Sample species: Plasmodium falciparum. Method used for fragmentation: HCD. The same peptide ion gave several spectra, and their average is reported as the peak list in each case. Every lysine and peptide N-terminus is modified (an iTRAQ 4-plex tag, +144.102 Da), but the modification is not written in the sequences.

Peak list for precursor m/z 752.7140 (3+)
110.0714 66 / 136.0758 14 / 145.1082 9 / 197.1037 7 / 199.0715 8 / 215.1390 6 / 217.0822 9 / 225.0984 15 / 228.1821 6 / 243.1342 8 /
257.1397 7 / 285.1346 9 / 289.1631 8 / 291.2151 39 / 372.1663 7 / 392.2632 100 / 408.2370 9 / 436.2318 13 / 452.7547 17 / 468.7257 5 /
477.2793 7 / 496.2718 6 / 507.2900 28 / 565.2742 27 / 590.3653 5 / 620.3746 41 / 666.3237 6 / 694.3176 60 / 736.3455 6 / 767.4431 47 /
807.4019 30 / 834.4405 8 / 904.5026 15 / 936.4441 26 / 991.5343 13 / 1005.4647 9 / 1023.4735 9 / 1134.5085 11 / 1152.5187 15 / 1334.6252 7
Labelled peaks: 291.22: y_1, 392.26: y_2, 507.29: y_3, 620.37: y_4, 767.44: y_5, 904.50: y_6, 452.75: y_6++, 991.53: y_7, 496.27: y_7++, 289.16: b_2, 436.23: b_3, 565.27: b_4, 694.32: b_5, 807.40: b_6, 936.44: b_7, 1023.47: b_8, 1152.52: b_9, 1005.46: b_8-H2O, 1134.51: b_9-H2O, 1334.63: b_11-H2O, 736.35: b_12-H2O++, 408.24: a_3, 666.32: a_5, 197.10: int SH-CO, 199.07: int ES-H2O, 215.14: int EL-CO, 217.08: int ES, 225.10: int SH, 243.13: int EL, 257.14: int HF-CO, 285.13: int HF, 372.17: int SHF, 110.07: imm. H, 145.11: intact tag
Interpretation: GSFEELESELSHFLDTK
Confidence: 99%
Mods: only the fixed ones
Chemical formula: C95[13C]6H154N22[15N]2O34
Share of listed intensity explained: 94%
Cleavages seen: 15 of 16